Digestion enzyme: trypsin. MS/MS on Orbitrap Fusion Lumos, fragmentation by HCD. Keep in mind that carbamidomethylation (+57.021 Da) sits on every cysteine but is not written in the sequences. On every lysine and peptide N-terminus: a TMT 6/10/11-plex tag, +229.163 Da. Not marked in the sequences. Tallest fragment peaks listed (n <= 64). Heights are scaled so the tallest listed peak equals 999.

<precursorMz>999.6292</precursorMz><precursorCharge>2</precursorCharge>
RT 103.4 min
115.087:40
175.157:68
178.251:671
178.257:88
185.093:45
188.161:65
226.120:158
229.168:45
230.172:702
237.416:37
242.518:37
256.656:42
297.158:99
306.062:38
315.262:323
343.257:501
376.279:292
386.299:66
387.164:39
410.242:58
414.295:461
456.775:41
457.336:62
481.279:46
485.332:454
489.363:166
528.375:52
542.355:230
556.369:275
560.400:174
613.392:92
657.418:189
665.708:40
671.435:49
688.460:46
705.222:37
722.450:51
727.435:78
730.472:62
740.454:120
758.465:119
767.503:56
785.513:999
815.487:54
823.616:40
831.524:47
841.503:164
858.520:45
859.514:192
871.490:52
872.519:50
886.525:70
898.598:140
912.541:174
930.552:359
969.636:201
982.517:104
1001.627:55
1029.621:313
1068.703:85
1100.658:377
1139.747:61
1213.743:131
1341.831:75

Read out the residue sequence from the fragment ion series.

The precursor appears at m/z 999.6292 with charge 2+; its neutral mass is 1997.244 Da.

The y series goes from the C-terminus, and its starting value is water plus a proton (19.018):
y1 376.279: +357.261 = K(+229.16)
y2 489.363: +113.084 = L/I
y3 560.400: +71.037 = A
y4 688.460: +128.060 = Q
y5 785.513: +97.053 = P
y6 898.598: +113.085 = L/I
y7 969.636: +71.038 = A
y8 1068.703: +99.067 = V
y9 1139.747: +71.044 = A
y11 1341.831: +202.084 = possibly A + M, or T + T (order not shown)
MH+ - last y ion: 656.42 = residues left unassigned

We read the b series from the N-terminus, starting from a proton (1.007):
b1 343.257: +342.250 = L/I with the terminal +229.16
b2 414.295: +71.038 = A
b3 485.332: +71.037 = A
b4 556.369: +71.037 = A
b5 657.418: +101.049 = T
b6 758.465: +101.047 = T
b7 859.514: +101.049 = T
b8 930.552: +71.038 = A
b9 1029.621: +99.069 = V
b10 1100.658: +71.037 = A
b11 1213.743: +113.085 = L/I

Answer: the peptide is LAAATTTAVALPQALK, with calculated mass 1997.229 Da. Telling L from I takes more than these masses.

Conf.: 99%
Ion assignments: 226.12 internal PQ | 230.17 whole tag | 297.16 internal PQA | 315.26 a1 | 343.26 b1 | 376.28 y1 | 386.30 a2 | 410.24 internal ALPQ | 414.30 b2 | 457.34 a3 | 485.33 b3 | 489.36 y2 | 528.38 a4 | 556.37 b4 | 560.40 y3 | 657.42 b5 | 671.44 y4-NH3 | 688.46 y4 | 730.47 a6 | 740.45 b6-H2O | 758.47 b6 | 785.51 y5 | 831.52 a7 | 841.50 b7-H2O | 859.51 b7 | 898.60 y6 | 912.54 b8-H2O | 930.55 b8 | 969.64 y7 | 1001.63 a9 | 1029.62 b9 | 1068.70 y8 | 1100.66 b10 | 1139.75 y9 | 1213.74 b11 | 1341.83 y11